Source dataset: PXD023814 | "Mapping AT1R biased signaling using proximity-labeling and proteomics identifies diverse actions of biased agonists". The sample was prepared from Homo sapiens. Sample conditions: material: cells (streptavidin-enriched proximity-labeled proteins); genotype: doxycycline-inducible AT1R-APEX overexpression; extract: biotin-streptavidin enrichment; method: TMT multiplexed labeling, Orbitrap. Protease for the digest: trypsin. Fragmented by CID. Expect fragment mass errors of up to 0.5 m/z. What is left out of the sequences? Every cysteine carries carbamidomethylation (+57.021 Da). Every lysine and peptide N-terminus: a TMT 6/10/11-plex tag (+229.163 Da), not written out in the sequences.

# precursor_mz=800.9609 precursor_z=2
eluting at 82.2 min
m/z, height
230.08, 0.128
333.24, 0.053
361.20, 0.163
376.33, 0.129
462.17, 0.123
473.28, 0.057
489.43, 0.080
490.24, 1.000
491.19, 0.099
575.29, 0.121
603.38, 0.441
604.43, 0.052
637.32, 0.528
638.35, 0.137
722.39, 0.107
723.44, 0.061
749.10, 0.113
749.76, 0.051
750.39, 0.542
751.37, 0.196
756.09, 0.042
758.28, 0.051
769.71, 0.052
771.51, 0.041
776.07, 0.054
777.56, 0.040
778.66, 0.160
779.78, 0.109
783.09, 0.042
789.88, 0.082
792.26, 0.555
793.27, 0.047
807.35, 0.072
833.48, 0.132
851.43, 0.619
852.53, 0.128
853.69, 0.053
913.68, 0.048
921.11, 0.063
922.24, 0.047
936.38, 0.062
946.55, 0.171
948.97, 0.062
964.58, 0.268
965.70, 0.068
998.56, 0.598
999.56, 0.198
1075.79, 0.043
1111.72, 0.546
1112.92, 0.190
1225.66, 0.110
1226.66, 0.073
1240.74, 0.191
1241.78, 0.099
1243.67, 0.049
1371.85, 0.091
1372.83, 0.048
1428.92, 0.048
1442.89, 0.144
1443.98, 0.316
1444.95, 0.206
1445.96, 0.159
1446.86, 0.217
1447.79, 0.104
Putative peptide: MEIFTLFNK (confident)
Elemental formula: C70[13C]8H123N13[15N]2O18S
Calculated monoisotopic mass: 1599.9100 Da
Precursor error: -1.7 ppm
Matched intensity: 66%
Cleavages seen: 5 of 8
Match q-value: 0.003
From protein: Raftlin (RFTN1, Q14699)
Residues: 277-285
Order not fixed by the main ion series: F4-L6, F7-N8
Marked peaks:
| m/z | ion |
|---|---|
| 333.24 | a1+ |
| 361.20 | b1+ |
| 376.33 | y1+ |
| 462.17 | a2+ |
| 490.24 | y2+ or b2+ |
| 575.29 | a3+ |
| 603.38 | b3+ |
| 604.43 | b3+ isotope |
| 637.32 | y3+ |
| 638.35 | y3+ isotope |
| 722.39 | a4+ |
| 750.39 | y4+ or b4+ |
| 792.26 | prec-H2O++ |
| 833.48 | b5-H2O+ or y5-H2O+ |
| 851.43 | y5+ or b5+ |
| 946.55 | b6-H2O+ |
| 964.58 | b6+ |
| 965.70 | b6+ isotope |
| 998.56 | y6+ |
| 999.56 | y6+ isotope |
| 1111.72 | y7+ |
| 1225.66 | b8+ |
| 1226.66 | b8+ isotope |
| 1240.74 | y8+ |
| 1241.78 | y8+ isotope |